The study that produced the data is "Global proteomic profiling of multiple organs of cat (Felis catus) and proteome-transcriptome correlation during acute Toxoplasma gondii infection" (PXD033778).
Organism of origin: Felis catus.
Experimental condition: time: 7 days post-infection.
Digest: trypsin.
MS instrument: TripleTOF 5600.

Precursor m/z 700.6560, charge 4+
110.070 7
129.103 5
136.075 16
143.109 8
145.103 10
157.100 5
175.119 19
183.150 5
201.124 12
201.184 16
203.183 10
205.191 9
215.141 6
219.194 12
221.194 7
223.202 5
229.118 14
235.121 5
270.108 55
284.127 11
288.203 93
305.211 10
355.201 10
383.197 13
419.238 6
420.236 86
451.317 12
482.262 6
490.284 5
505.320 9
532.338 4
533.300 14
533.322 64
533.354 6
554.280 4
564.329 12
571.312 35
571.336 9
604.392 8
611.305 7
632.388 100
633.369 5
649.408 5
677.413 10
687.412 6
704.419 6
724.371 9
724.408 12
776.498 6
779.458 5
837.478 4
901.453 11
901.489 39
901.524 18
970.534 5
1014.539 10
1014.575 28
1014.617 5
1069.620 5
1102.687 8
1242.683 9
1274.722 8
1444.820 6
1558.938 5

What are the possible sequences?
(+304.21)-DIVPGDIVEIAVGDK(+304.21)VPADIR (99%)

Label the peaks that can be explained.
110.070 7 n/a
129.103 5 n/a
136.075 16 n/a
143.109 8 n/a
145.103 10 n/a
157.100 5 n/a
175.119 19 y1
183.150 5 n/a
201.124 12 internal-DI-28
201.184 16 n/a
203.183 10 n/a
205.191 9 n/a
215.141 6 n/a
219.194 12 n/a
221.194 7 n/a
223.202 5 n/a
229.118 14 internal-DI
235.121 5 n/a
270.108 55 internal-PGD
284.127 11 n/a
288.203 93 y2
305.211 10 cleaved tag
355.201 10 n/a
383.197 13 n/a
419.238 6 n/a
420.236 86 b1
451.317 12 n/a
482.262 6 internal-PGDIV
490.284 5 n/a
505.320 9 a2
532.338 4 n/a
533.300 14 n/a
533.322 64 b2
533.354 6 n/a
554.280 4 n/a
564.329 12 n/a
571.312 35 y5
571.336 9 n/a
604.392 8 a3
611.305 7 internal-PGDIVE
632.388 100 b3
633.369 5 n/a
649.408 5 n/a
677.413 10 n/a
687.412 6 y10^2+
704.419 6 internal-VGDK(+304.21)
724.371 9 n/a
724.408 12 n/a
776.498 6 n/a
779.458 5 y12^2+
837.478 4 n/a
901.453 11 n/a
901.489 39 b6
901.524 18 n/a
970.534 5 n/a
1014.539 10 n/a
1014.575 28 b7
1014.617 5 n/a
1069.620 5 n/a
1102.687 8 y7
1242.683 9 b9
1274.722 8 y9
1444.820 6 y11
1558.938 5 n/a

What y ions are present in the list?
y1, y2, y5, y7, y9, y10, y11 and y12.

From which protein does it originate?
Sarcoplasmic/endoplasmic reticulum calcium ATPase 2 (ATP2A2, Q00779), residues 144 to 164.

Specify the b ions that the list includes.
b1, b2, b3, b6, b7 and b9.